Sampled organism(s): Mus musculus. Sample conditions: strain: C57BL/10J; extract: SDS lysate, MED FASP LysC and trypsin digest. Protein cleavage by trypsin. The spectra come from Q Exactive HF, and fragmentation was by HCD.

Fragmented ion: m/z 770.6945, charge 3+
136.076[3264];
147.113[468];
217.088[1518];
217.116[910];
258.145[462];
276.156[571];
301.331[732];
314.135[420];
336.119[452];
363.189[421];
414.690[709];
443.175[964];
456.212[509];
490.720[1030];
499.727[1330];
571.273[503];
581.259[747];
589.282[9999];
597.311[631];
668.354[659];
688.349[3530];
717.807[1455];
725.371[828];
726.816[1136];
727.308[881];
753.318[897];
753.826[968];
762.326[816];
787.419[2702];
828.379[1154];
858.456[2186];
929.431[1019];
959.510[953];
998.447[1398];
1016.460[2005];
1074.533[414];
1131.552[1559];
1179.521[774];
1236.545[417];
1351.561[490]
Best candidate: RPGASQAGCTSYGDTAVVPSEEK, probability 99%
Modifications: none
Elemental formula: C95H152N28O37S
Calculated monoisotopic mass: 2309.0594 Da
Mass error: +1.0 ppm
Matched intensity: 90%
Bond coverage: 15 of 22
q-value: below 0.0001
Protein match: Rho GTPase-activating protein 32 (Arhgap32, Q811P8)
Protein positions: 1063-1085
Protein's organism: Mus musculus
Order not shown by the fragments: R1-Q6, P19-E21
Ions assigned: 136.08 Y immonium; 147.11 y1; 258.15 y2-H2O; 276.16 y2; 314.14 internal PSE; 336.12 internal YGD; 363.19 b8^2+; 414.69 b9^2+; 443.18 internal PSEE; 456.21 b10-H2O^2+; 499.73 b11-H2O^2+; 571.27 y5-H2O; 581.26 b12-H2O^2+; 589.28 y5; 597.31 b6; 668.35 b7; 688.35 y6; 717.81 b15-H2O^2+; 725.37 b8; 726.82 b15^2+; 753.32 b16-H2O^2+; 753.83 b16-NH3^2+; 762.33 b16^2+; 787.42 y7; 828.38 b9; 858.46 y8; 929.43 b10; 959.51 y9; 998.45 b11-H2O; 1016.46 b11; 1074.53 y10; 1131.55 y11; 1179.52 b12; 1236.55 b13; 1351.56 b14